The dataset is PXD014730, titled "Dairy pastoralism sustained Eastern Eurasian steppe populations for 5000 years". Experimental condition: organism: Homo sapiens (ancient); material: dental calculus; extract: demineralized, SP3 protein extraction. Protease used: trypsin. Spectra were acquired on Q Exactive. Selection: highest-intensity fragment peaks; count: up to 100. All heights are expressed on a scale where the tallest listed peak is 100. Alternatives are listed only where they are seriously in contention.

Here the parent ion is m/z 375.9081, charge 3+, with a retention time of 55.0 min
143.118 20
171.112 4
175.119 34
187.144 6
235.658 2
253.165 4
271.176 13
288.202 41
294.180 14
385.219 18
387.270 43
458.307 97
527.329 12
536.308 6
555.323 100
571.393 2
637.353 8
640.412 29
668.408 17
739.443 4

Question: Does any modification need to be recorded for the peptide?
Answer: The answer is no.

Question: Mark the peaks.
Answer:
143.12 int(IG-CO)
171.11 int(IG)
175.12 y1
253.17 b2-NH3
271.18 y2-NH3
288.20 y2
385.22 b3
387.27 y3
458.31 y4
527.33 a5
555.32 b5
571.39 y5
640.41 a6
668.41 b6
739.44 b7

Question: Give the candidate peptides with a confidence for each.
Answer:
1. LRDIGIAVIR | near certain, 99%

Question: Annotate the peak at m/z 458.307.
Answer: m/z 458.307 is assigned as y4, that is, the last 4 residues (AVIR), charge 1+.

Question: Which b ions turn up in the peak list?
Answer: b3, b5, b6 and b7.